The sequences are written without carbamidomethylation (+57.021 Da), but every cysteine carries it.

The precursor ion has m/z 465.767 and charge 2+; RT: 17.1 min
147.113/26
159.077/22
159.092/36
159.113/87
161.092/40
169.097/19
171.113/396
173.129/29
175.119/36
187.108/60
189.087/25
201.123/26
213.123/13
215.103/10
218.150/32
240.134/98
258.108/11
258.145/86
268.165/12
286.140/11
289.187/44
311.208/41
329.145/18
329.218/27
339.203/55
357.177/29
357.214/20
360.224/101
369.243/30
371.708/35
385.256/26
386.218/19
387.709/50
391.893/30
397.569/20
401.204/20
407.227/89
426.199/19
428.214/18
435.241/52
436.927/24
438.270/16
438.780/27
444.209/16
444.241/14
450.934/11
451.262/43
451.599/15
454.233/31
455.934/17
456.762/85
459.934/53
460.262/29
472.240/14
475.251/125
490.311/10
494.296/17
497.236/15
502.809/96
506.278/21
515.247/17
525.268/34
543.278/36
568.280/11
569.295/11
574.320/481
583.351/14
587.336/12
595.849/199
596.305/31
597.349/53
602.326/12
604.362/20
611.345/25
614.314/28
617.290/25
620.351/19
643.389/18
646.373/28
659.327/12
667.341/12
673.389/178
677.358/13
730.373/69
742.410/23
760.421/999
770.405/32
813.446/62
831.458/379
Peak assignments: 147.113 -> y1+, 159.077 -> internal-AS, 159.113 -> internal-SV-CO, 169.097 -> internal-SV-H2O, 171.113 -> b2+, 187.108 -> internal-SV, 201.123 -> y2-NH3+, 215.103 -> internal-VD, 218.150 -> y2+, 240.134 -> b3-H2O+, 258.108 -> internal-DAA, 258.145 -> b3+, 286.140 -> internal-VDA, 289.187 -> y3+, 329.145 -> internal-DAAA, 329.218 -> a4+, 339.203 -> b4-H2O+, 357.177 -> internal-VDAA, 357.214 -> b4+, 360.224 -> y4+, 371.708 -> y8-H2O++, 401.204 -> internal-SVVD, 407.227 -> y9-H2O++, 438.270 -> b5-H2O+, 456.762 -> p-H2O++, 475.251 -> y5+, 574.320 -> y6+, 673.389 -> y7+, 742.410 -> y8-H2O+, 760.421 -> y8+, 813.446 -> y9-H2O+, 831.458 -> y9+
Possible identities: {"VASVVDAAAK": "confident, 99%"}
Elemental formula: C40H71N11O14 | Theoretical neutral mass: 929.5182 Da | Share of listed intensity explained: 69% | Protein: Succinate--CoA ligase [ADP-forming] subunit beta, mitochondrial (TGME49_309752, A0A125YHZ4) | Position in protein: 479-488 | Organism: Toxoplasma gondii | Order not shown by the fragments: none

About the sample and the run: Species sampled: Toxoplasma gondii ME49. Proximity-labelling proteomics in Toxoplasma gondii to map protein neighbourhoods of the inner conoid. CF5-TurboID samples were compared with cytosolic TurboID controls, and N- and C-terminal ICAT TurboID fusions were compared with matching controls, with two to three biological replicates each. Experimental condition: extract: streptavidin enrichment of biotinylated proteins, in-gel tryptic digest. Proteins were proteolysed with trypsin.